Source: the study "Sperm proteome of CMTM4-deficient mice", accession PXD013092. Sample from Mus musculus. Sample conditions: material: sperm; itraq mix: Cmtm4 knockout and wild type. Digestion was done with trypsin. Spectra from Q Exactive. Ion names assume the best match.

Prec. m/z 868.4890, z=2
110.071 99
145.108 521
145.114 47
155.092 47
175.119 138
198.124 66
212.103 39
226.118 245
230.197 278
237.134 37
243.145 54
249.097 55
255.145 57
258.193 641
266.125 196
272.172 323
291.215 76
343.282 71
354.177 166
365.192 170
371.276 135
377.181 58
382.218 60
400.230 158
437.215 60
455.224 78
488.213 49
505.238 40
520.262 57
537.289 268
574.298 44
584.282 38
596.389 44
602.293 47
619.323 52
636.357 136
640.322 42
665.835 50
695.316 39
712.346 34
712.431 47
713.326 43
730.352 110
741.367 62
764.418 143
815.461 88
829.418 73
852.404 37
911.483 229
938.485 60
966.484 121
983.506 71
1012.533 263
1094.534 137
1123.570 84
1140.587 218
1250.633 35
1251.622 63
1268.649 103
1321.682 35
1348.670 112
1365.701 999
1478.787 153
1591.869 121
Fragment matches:
* 1365.701 = y11
* 258.193 = b1
* 145.108 = cleaved tag
* 272.172 = y2
* 230.197 = a1
* 537.289 = y4
* 1012.533 = y8
* 226.118 = PQ internal
* 911.483 = y7
* 1140.587 = y9
* 266.125 = HQ internal
* 365.192 = QVH internal
* 354.177 = PQQ internal
* 400.230 = y3
* 1478.787 = y12
* 764.418 = y6
* 175.119 = y1
* 636.357 = y5
* 371.276 = b2
* 1348.670 = y11-NH3
* 730.352 = PQQTFQ internal
* 1268.649 = y10
* 110.071 = immonium H
* 1123.570 = y9-NH3
* 455.224 = PQQT internal
* 343.282 = a2
* 198.124 = PQ-CO internal
* 1251.622 = y10-NH3
* 382.218 = y3-H2O
* 377.181 = QTF internal
* 520.262 = y4-NH3
* 255.145 = y2-NH3
* 602.293 = PQQTF internal
* 596.389 = b4
* 505.238 = QQTF internal
* 237.134 = VH internal
* 1250.633 = y10-H2O
Peptide candidates:
- [iTRAQ4plex]-LLPQQTFQVHQPR (0.99)
Backbone bonds with an ion: 12 of 12; Residues the ladder does not order: none